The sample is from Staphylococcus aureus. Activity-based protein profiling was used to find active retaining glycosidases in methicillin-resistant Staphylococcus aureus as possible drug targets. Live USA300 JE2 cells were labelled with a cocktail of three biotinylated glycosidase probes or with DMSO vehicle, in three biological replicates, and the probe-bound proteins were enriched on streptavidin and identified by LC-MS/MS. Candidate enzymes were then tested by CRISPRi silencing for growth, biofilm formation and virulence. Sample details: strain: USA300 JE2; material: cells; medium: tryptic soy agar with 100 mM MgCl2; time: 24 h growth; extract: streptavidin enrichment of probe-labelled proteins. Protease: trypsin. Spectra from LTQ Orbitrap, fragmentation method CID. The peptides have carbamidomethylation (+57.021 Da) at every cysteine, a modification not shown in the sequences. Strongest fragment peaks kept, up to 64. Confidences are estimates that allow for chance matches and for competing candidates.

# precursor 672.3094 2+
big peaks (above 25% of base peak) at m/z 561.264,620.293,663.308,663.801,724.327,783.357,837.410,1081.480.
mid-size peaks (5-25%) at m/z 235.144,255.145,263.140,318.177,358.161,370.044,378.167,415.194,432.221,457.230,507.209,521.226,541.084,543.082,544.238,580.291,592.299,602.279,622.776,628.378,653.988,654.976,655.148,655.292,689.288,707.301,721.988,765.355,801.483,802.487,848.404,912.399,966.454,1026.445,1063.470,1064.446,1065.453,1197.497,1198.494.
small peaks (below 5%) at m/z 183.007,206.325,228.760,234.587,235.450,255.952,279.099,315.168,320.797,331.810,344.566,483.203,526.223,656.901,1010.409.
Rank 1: VYDELYENGNK (prob. 99%)
Precursor mass error: +0.1 ppm | Matched intensity: 75% | Bonds covered: 9 of 10 | Precursor neutral mass: 1342.604 Da
Fragment ions: y3+ at 318.177, y4+ at 432.221, y5+ at 561.264, y6+ at 724.327, y7+ at 837.410, y8+ at 966.454, y9+ at 1081.480, y10++ at 622.776, b2+ at 263.140, b3+ at 378.167, b4+ at 507.209, b5+ at 620.293, b6+ at 783.357, b7+ at 912.399, b8+ at 1026.445, b10+ at 1197.497, y4-NH3+ at 415.194, y5-NH3+ at 544.238, y6-NH3+ at 707.301, y9-H2O+ at 1063.470, y9-NH3+ at 1064.446, b5-H2O+ at 602.279, b9-H2O+ at 1065.453, a2+ at 235.144, a5+ at 592.299, precursor-H2O++ at 663.308, precursor-NH3++ at 663.801, int YD at 279.099, int DEL at 358.161, int YDEL at 521.226